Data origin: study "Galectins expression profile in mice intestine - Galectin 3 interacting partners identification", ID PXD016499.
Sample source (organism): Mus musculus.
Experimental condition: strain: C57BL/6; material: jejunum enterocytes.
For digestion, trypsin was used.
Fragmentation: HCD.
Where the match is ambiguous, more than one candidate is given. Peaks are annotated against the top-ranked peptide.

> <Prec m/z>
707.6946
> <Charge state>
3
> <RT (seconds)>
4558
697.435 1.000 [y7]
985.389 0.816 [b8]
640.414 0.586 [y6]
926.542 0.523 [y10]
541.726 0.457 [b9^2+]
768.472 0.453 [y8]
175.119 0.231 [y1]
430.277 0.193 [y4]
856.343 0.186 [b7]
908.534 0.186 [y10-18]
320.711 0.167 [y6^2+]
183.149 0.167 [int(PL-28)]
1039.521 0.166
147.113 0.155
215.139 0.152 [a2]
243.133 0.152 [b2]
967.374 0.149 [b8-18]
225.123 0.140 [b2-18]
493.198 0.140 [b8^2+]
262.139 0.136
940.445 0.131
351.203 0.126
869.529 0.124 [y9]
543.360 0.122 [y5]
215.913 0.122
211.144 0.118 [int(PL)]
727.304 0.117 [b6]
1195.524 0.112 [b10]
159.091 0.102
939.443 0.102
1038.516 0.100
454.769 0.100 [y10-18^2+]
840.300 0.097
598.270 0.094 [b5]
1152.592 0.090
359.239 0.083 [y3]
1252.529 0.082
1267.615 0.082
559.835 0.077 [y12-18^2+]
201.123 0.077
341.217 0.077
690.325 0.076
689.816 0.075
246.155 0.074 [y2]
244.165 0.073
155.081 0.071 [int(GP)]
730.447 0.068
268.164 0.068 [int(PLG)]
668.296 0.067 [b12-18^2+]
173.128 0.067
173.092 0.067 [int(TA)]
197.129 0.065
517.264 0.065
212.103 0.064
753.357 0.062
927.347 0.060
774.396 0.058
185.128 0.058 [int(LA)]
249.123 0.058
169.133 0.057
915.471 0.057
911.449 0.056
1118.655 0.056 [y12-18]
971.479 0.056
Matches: {"(ac)-ISMSHEEEPLGTAGPLALAR": "85%"}
Elemental formula: C91H149N25O31S | Intensity explained: 73% | Bond coverage: 16 of 19 | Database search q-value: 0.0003 | Protein match: Mannose-1-phosphate guanylyltransferase catalytic subunit beta (Gmppb, Q8BTZ7) | Species: Mus musculus